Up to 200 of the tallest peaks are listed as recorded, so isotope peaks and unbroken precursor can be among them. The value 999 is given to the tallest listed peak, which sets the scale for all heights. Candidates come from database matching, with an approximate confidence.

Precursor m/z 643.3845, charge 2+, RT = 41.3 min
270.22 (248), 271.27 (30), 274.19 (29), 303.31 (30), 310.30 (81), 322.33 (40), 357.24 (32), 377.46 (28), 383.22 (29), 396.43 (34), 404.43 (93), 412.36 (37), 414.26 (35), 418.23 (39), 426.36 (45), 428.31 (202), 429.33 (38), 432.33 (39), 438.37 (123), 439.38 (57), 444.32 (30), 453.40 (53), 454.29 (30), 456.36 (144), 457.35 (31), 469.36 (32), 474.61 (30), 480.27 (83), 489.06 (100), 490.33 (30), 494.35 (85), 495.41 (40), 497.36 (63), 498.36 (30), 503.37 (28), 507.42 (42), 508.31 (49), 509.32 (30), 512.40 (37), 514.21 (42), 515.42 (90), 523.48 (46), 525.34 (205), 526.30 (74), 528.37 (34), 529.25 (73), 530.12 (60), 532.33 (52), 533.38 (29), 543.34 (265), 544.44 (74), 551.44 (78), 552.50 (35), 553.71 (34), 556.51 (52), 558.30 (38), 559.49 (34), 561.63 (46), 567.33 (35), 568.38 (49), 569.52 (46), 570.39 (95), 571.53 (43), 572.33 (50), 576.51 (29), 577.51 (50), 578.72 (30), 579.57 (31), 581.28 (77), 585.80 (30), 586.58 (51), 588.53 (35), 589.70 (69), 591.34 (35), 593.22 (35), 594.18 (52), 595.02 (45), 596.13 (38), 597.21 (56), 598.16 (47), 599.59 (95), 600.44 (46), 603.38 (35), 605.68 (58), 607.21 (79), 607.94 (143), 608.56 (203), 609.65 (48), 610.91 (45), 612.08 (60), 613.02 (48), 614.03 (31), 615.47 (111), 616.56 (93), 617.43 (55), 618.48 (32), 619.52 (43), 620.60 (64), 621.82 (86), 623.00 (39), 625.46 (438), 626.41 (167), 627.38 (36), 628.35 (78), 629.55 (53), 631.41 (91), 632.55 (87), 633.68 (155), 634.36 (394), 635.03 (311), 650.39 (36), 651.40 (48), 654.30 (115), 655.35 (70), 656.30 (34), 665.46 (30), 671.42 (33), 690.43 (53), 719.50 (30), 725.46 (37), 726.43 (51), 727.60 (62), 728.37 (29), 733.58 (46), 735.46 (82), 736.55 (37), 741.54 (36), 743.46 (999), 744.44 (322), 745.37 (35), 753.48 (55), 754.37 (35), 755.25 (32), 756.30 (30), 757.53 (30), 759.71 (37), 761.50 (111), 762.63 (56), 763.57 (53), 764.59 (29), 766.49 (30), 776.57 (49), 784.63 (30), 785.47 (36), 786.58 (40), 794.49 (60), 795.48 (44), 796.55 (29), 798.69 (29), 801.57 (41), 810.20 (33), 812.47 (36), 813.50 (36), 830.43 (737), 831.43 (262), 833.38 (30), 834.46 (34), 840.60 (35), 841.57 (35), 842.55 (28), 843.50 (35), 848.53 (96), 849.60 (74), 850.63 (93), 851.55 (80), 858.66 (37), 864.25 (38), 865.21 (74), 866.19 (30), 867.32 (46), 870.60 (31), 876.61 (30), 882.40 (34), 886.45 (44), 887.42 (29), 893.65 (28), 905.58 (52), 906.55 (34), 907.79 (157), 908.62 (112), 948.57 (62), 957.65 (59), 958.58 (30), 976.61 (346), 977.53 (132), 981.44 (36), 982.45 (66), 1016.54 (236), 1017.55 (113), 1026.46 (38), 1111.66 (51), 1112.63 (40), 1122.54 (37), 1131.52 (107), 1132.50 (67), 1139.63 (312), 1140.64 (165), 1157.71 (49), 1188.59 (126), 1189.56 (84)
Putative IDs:
1. APLRLPISGAYK	very high, 99%
Formula: C60H100N16O15; Intensity explained: 27%; Bond coverage: 7 of 11; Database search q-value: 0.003; Residues whose order the peaks leave open: P2-R4, P6-I7, S8-G9
Fragment assignments: y2 = 310.30; b4 or y4 = 438.37; b10^2 = 489.06; a5 = 523.48; y5 = 525.34; y5 M+1 = 526.30; b5 = 551.44; b5 M+1 = 552.50; b11^2 = 570.39; y11^2 = 607.94; b6-NH3 = 631.41; prec-H2O^2 = 634.36; y7 = 735.46; y7 M+1 = 736.55; b7-H2O = 743.46; b7-H2O M+1 = 744.44; b7 = 761.50; b7 M+1 = 762.63; y8 = 848.53; b9 = 905.58; b9 M+1 = 906.55; b10 = 976.61; b10 M+1 = 977.53; b11 = 1139.63; b11 M+1 = 1140.64

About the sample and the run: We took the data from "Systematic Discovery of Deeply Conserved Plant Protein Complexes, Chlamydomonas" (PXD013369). Organism of origin: Chlamydomonas reinhardtii. Conditions of this sample: run type: fraction series; material: whole cells; fraction: 50. Proteins were subjected to digestion with trypsin. Fragmented using CID. Low-resolution MS/MS; allow 0.5 m/z on fragment masses.